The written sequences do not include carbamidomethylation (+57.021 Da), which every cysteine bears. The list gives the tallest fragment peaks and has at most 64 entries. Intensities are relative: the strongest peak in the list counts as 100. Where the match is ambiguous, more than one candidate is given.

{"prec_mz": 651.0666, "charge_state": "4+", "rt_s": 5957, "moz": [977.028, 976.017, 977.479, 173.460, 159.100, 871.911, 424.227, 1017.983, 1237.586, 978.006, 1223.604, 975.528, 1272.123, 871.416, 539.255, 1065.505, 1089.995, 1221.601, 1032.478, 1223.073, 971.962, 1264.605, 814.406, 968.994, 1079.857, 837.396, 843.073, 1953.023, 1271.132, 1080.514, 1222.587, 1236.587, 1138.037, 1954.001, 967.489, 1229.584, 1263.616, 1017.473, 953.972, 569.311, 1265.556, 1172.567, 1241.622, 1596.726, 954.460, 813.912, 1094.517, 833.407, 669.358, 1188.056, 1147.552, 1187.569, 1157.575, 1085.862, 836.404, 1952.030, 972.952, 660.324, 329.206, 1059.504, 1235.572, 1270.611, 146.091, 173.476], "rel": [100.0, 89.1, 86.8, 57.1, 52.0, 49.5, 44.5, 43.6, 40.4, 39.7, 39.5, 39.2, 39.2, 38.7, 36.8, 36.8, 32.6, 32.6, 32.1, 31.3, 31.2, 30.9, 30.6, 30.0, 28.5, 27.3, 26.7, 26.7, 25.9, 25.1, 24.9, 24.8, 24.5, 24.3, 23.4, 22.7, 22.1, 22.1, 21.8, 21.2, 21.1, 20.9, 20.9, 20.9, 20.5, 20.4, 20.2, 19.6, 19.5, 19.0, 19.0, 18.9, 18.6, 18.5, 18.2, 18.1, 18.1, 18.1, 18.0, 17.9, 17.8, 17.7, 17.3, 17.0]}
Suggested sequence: QYIFEYDSSDRLHAVTM[Oxidation]PSVAR, very high
PTMs: oxidation on M17
Chemical formula: C114H173N31O37S
Calculated mass: 2600.2329 Da
Intensity explained: 22%
Cleavages seen: 11 of 21
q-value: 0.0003
Protein: Teneurin-2 (Tenm2, Q9WTS5)
Organism: Mus musculus
Measured neutral mass: 2600.237 Da
Order taken from the database: I3-F4, E5-Y6, S8-D10, R11-H13, V15-T16, M17-S19, V20-A21
Annotation:
z1: 159.100
z3: 329.206
z6: 660.324
z12 2+: 669.358
z15 2+: 813.912
z16 2+: 871.416
z18 2+: 1017.473
z20 2+: 1147.552
c1: 146.091
c4: 569.311
c10: 1265.556
c13 2+: 836.404
c14 2+: 871.911
c16 2+: 971.962
c21 2+: 1222.587
z18 2+ 13C: 1017.983

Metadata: Sample: Mus musculus. Cross-linking mass spectrometry with the MS-cleavable cross-linker DSSO was used to map protein-protein interactions and complex architecture in synaptosome and microsome fractions from mouse hippocampus and cerebellum. Each preparation was fractionated by strong cation exchange and the later, higher-charged fractions were analysed by LC-MS. Sample details: run type: fraction series; strain: C57BL/6; material: hippocampus; extract: synaptosome fraction; treatment: DSSO cross-linking; fraction: SCX fraction 17. Proteins were cut into peptides with trypsin. Run on LTQ Orbitrap Elite, fragmented with ETD.